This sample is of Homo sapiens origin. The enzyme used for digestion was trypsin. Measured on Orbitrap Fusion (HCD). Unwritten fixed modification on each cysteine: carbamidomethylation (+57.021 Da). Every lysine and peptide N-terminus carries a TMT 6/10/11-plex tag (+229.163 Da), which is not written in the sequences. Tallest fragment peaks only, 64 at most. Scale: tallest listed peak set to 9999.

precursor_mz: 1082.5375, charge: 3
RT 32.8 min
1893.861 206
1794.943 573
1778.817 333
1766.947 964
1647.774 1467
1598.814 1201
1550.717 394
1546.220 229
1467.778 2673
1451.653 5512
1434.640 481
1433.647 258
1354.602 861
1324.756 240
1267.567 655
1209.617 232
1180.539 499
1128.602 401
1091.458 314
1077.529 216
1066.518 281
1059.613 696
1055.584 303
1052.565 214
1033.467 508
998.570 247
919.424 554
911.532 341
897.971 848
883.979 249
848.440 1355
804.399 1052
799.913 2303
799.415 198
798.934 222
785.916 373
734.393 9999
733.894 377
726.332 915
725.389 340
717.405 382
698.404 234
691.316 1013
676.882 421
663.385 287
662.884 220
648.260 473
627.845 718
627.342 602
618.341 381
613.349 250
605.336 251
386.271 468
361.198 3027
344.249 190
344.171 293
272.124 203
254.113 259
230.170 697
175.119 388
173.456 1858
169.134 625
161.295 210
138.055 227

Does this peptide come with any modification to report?
No.

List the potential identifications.
RPLWESGPTVDMPVPSSFNDISQDWR - 0.99

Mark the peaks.
y1	175.119
y2	361.198
y5	691.316
y6	804.399
y7	919.424
y8	1033.467
y9	1180.539
y10	1267.567
y11	1354.602
y12	1451.653
y12(2+)	726.332
y13	1550.717
y14	1647.774
y15	1778.817
b1	386.271
b5	911.532
b6	998.570
b7	1055.584
b9(2+)	627.342
b10(2+)	676.882
b11	1467.778
b11(2+)	734.393
b12	1598.814
b12(2+)	799.913
b13(2+)	848.440
b14	1794.943
b14(2+)	897.971
y2-NH3	344.171
y12-H2O	1433.647
y12-NH3	1434.640
b9-H2O(2+)	618.341
b11-H2O(2+)	725.389
a14	1766.947
PSS-H2O internal	254.113
PSS internal	272.124
PSSFND internal	648.260
cleaved tag	230.170
b9(2+) isotope	627.845

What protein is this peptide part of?
Beta-glucuronidase (GUSB, P08236), residues 66 to 91.

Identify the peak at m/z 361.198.
The peak at m/z 361.198 is assigned to y2, which represents the last 2 residues (WR), charge 1+.

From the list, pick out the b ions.
b1, b5, b6, b7, b9, b10, b11, b12, b13 and b14.